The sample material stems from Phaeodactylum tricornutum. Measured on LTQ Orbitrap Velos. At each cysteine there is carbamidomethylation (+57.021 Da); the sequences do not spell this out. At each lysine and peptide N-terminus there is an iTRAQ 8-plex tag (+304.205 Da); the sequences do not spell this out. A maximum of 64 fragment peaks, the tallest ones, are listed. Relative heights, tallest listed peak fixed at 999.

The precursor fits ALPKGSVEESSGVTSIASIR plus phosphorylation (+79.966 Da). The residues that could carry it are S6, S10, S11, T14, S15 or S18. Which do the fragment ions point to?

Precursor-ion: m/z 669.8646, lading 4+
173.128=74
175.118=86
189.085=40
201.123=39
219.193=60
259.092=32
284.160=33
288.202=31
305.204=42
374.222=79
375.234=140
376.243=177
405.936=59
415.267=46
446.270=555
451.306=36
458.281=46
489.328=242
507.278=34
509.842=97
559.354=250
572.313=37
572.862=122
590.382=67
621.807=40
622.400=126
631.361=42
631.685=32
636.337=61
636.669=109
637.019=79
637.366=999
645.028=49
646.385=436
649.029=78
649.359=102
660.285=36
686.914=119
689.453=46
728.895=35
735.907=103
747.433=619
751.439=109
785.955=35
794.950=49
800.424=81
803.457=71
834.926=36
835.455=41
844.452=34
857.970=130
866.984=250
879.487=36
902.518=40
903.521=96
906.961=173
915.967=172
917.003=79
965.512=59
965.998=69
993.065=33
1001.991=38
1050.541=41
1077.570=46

It sits on S6: ALPKGS(ph)VEESSGVTSIASIR. Putting the modification on S6 matches b8 2+ at 735.907, b9 2+ at 800.424 and y11 at 1077.570; putting it on S10 does not. The fragment evidence, b8 2+ at 735.907, b9 2+ at 800.424 and y11 at 1077.570, agrees with S6 but not with S11. The evidence from b8 2+ at 735.907, y7 at 747.433 and b12 2+ at 915.967 fits S6 and not T14.

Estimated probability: 0.99
Fragment annotation: 175.12 y1 +R | 288.20 y2 +I | 375.23 y3 +S | 446.27 y4 +A | 559.35 y5 +I | 646.39 y6 +S | 747.43 y7 +T | 374.22 y7 2+ | 903.52 y9 +GV | 1077.57 y11 +SS | 376.24 b1 +A | 489.33 b2 +L | 509.84 b4 2+ +PK | 735.91 b8 2+ | 800.42 b9 2+ +E | 915.97 b12 2+ +SSG | 965.51 b13 2+ +V | 572.86 b6-H3PO4 2+ | 622.40 b7-H3PO4 2+ | 686.91 b8-H3PO4 2+ | 751.44 b9-H3PO4 2+ | 794.95 b10-H3PO4 2+ | 866.98 b12-H3PO4 2+ | 906.96 b12-H2O 2+ | 1050.54 b15-H2O 2+ | 173.13 internal VT-CO | 189.09 internal TS | 201.12 internal VT | 259.09 internal EE | 966.00 b13 2+ iso1